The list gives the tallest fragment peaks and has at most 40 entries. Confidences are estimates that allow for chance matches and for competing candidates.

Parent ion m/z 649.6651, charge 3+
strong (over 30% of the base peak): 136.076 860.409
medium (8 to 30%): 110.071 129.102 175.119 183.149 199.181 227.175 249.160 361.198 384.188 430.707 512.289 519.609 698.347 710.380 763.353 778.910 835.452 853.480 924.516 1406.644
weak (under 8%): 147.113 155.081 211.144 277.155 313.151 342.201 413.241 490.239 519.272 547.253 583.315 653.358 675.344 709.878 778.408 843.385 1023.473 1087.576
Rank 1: LLDAKPSGAAYPIC[+57.0215]EWR (confidence 0.99)
PTMs: carbamidomethylation on C14
Chemical formula: C88H135N23O25S
Mass error: +0.7 ppm
Matched intensity: 68%
Cleavages seen: 11 of 16
Residues whose order the peaks leave open: P6-A9, I13-C14
Fragment annotation:
| m/z | ion |
|---|---|
| 175.119 | y1 +R |
| 361.198 | y2 +W |
| 490.239 | y3 +E |
| 763.353 | y5 +IC[+57.0215] |
| 860.409 | y6 +P |
| 430.707 | y6(2+) |
| 1023.473 | y7 +Y |
| 1406.644 | y12 |
| 227.175 | b2 +LL |
| 342.201 | b3 +D |
| 413.241 | b4 +A |
| 853.480 | b9 |
| 924.516 | b10 +A |
| 1087.576 | b11 +Y |
| 843.385 | y6-NH3 |
| 199.181 | a2 |
| 183.149 | int. PI-CO |
| 211.144 | int. PI |
| 313.151 | int. PSGA |
| 384.188 | int. PSGAA |
| 547.253 | int. PSGAAY |
| 136.076 | immonium Y |

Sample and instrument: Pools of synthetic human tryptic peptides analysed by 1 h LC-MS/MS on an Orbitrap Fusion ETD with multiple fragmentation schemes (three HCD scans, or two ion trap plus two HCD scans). Conditions of this sample: run type: standard. Precursor fragmentation: HCD. Sample: chemically synthesised peptides.